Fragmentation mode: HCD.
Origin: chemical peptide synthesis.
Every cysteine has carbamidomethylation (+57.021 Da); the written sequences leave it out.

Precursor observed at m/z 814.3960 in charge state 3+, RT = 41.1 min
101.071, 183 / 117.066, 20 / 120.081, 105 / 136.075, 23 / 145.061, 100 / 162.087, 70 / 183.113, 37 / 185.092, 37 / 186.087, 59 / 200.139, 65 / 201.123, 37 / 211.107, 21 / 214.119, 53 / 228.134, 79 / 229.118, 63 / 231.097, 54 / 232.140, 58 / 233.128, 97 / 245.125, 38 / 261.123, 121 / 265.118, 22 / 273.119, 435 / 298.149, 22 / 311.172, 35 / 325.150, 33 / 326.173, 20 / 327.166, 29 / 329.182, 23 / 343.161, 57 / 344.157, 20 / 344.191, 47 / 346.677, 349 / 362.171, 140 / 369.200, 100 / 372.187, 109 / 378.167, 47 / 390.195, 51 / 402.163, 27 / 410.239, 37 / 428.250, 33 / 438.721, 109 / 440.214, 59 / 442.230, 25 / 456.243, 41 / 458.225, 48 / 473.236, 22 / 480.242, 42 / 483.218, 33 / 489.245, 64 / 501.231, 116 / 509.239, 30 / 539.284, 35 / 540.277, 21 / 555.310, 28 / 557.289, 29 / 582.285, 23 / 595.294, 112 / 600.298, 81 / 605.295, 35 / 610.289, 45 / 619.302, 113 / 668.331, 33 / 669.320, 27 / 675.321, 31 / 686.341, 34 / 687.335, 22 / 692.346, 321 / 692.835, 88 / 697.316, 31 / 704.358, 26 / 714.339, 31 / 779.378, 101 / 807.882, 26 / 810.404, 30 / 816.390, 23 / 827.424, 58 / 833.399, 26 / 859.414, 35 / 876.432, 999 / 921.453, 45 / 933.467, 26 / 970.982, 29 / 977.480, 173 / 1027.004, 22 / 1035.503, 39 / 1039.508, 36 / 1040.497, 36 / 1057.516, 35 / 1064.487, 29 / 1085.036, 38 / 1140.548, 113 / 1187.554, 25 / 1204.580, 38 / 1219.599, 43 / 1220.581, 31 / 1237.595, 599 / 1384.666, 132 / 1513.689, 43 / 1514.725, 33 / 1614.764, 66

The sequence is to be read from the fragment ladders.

Taking the precursor at m/z 814.3960 with its charge of 3+, we get a neutral mass of 2440.166 Da.

The y ladder begins at 19.018 (water plus a proton) and is read from the C-terminus:
y2 232.140: +213.122 = a gap that may be G + R, or N + V (this step gives no order)
y3 369.200: +137.060 = H
y5 595.294: +226.094 = a gap that may be E + P (this step gives no order)
y6 692.346: +97.052 = P
y7 779.378: +87.032 = S
y8 876.432: +97.054 = P
y9 977.480: +101.048 = T
y10 1140.548: +163.068 = Y
y11 1237.595: +97.047 = P
y12 1384.666: +147.071 = F
y14 1614.764: +230.098 = a gap that may be E + T, or M + V (this step gives no order)
Difference between MH+ and the last y ion: 826.41 = a stretch of undetermined residues

Reading from the N-terminal end, the b series starts at a proton (1.007):
b2 145.061: +144.054 = a gap that may be G + S (this step gives no order)
b3 273.119: +128.058 = Q
b4 372.187: +99.068 = V
b5 501.231: +129.044 = E
b6 600.298: +99.067 = V
b7 714.339: +114.041 = N
b8 827.424: +113.085 = L/I
b10 1057.516: +230.092 = a gap that may be E + T, or M + V (this step gives no order)
b11 1204.580: +147.064 = F

What the steps support is (144.054 Da)QVEVNL(230.092 Da)FPYTPSP(226.094 Da)H(213.122 Da); they leave the rest open. Each L may be isoleucine.

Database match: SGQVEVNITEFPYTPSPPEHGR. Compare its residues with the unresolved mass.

Gap 144.054 -> SG (144.053)
Gap 230.092 -> TE (230.090)
Gap 226.094 -> PE (226.095)
Gap 213.122 -> GR (213.123)
The whole peptide comes to 2440.166 Da, against 2440.166 measured.

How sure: near certain, 99%
Marked peaks: 232.140 -> y(2), 369.200 -> y(3), 595.294 -> y(5), 298.149 -> y(5)^2, 692.346 -> y(6), 346.677 -> y(6)^2, 779.378 -> y(7), 390.195 -> y(7)^2, 876.432 -> y(8), 438.721 -> y(8)^2, 977.480 -> y(9), 489.245 -> y(9)^2, 1140.548 -> y(10), 1237.595 -> y(11), 619.302 -> y(11)^2, 1384.666 -> y(12), 692.835 -> y(12)^2, 1614.764 -> y(14), 807.882 -> y(14)^2, 921.453 -> y(16)^2, 970.982 -> y(17)^2, 1035.503 -> y(18)^2, 1085.036 -> y(19)^2, 145.061 -> b(2), 273.119 -> b(3), 372.187 -> b(4), 501.231 -> b(5), 600.298 -> b(6), 714.339 -> b(7), 827.424 -> b(8), 1057.516 -> b(10), 1204.580 -> b(11), 675.321 -> y(6)-17, 859.414 -> y(8)-17, 480.242 -> y(9)-18^2, 1220.581 -> y(11)-17, 610.289 -> y(11)-18^2, 483.218 -> b(5)-18, 582.285 -> b(6)-18, 697.316 -> b(7)-17, 810.404 -> b(8)-17, 1039.508 -> b(10)-18, 1040.497 -> b(10)-17, 1187.554 -> b(11)-17, 117.066 -> a(2), 245.125 -> a(3), 344.191 -> a(4), 473.236 -> a(5), 185.092 -> internal-PS, 186.087 -> internal-GQ, 200.139 -> internal-QV-28, 201.123 -> internal-VE-28, 211.107 -> internal-VE-18, 214.119 -> internal-VN, 228.134 -> internal-QV, 229.118 -> internal-VE, 231.097 -> internal-TE, 233.128 -> internal-PY-28, 261.123 -> internal-PY, 265.118 -> internal-YT, 311.172 -> internal-NIT-18, 325.150 -> internal-EVN-18, 329.182 -> internal-NIT, 343.161 -> internal-EVN, 362.171 -> internal-PYT, 378.167 -> internal-TEF, 428.250 -> internal-VNIT, 442.230 -> internal-VEVN, 456.243 -> internal-QVEV, 458.225 -> internal-NITE, 509.239 -> internal-FPYT, 101.071 -> Imm-Q, 120.081 -> Imm-F, 136.075 -> Imm-Y